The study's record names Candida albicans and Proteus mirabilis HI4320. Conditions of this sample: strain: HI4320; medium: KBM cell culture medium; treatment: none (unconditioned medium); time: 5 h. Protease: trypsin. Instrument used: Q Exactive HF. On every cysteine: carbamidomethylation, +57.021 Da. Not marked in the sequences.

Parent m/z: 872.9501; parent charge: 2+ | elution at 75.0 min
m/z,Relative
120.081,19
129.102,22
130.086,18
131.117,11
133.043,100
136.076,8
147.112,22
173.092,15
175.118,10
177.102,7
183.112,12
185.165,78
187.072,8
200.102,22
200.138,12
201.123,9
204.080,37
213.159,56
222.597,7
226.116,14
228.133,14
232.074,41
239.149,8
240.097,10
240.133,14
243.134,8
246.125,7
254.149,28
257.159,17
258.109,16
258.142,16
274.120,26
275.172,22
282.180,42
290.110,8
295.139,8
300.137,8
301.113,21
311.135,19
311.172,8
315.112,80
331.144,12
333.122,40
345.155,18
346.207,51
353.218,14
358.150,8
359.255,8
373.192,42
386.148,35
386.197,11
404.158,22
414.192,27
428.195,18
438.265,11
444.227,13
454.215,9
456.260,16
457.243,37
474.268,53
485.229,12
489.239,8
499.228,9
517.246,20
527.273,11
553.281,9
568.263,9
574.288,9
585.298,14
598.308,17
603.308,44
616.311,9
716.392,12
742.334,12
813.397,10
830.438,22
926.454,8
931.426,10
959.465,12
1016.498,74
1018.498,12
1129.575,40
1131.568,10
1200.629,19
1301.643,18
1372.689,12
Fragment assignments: 129.102 y1-H2O, 130.086 y1-NH3, 133.043 Imm-C(cam), 147.112 y1, 185.165 a2, 213.159 b2, 257.159 y2-H2O, 258.142 y2-NH3, 275.172 y2, 301.113 internal GEN, 315.112 internal CAT-H2O, 333.122 internal CAT, 345.155 internal LCA, 346.207 y3, 373.192 b3, 404.158 internal CATA, 444.227 b4, 457.243 y4-NH3, 474.268 y4, 527.273 b5-H2O, 585.298 y5-H2O, 598.308 b6-H2O, 603.308 y5, 616.311 b6, 716.392 y6, 813.397 y7-NH3, 830.438 y7, 959.465 y8, 1016.498 y9, 1129.575 y10, 1200.629 y11, 1372.689 y13
Best hit: VLCATALGENIEQAQK
Reliability: high, 99%
Modifications: only the fixed ones | Chemical formula: C73H125N21O26S | Bonds covered: 14 of 15 | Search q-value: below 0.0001 | Source protein: Phosphoribosylamine--glycine ligase (purD, B4EYT3) | Taxon: Proteus mirabilis | Residues the ladder does not order: V1-L2